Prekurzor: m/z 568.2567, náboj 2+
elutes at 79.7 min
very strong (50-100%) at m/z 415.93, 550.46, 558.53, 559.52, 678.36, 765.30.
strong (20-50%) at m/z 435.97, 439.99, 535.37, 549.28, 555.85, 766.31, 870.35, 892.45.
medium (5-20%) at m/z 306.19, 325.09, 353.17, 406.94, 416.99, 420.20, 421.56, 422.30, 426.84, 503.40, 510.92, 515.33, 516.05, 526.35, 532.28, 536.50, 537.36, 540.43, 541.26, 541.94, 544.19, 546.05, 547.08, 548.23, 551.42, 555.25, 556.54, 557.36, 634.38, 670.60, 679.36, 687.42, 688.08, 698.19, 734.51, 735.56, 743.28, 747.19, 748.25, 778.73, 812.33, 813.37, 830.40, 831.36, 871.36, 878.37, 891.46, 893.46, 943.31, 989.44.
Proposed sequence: EGALSEENMR (confidence 0.99)
Mass error: +1.2 ppm
Matched intensity: 31%
Residues whose order the peaks leave open: E1-A3, M9-R10
Peaks accounted for: y6 at 765.30, y5 at 678.36, y4 at 549.28, y6 13C at 766.31, y3 at 420.20, b8-H2O at 812.33, b4-H2O at 353.17, y7 at 878.37, y5 13C at 679.36, y2 at 306.19, b9-H2O at 943.31, b8 at 830.40, y4-NH3 at 532.28, y9-NH3 at 989.44, b8 13C at 831.36

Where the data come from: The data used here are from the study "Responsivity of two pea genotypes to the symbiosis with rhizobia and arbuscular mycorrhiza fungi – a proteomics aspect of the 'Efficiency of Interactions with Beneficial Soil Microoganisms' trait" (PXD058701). Sample species: Lathyrus oleraceus. Conditions of this sample: strain: k-3358 (low responsive); material: root; treatment: Rhizobium leguminosarum bv. viciae RCAM 1026 + arbuscular mycorrhizal fungi; time: 4 weeks growth; medium: non-sterile soil. Digestion: trypsin. Note that the data were acquired on LTQ Orbitrap with CID fragmentation. Fragment tolerance: 0.5 m/z.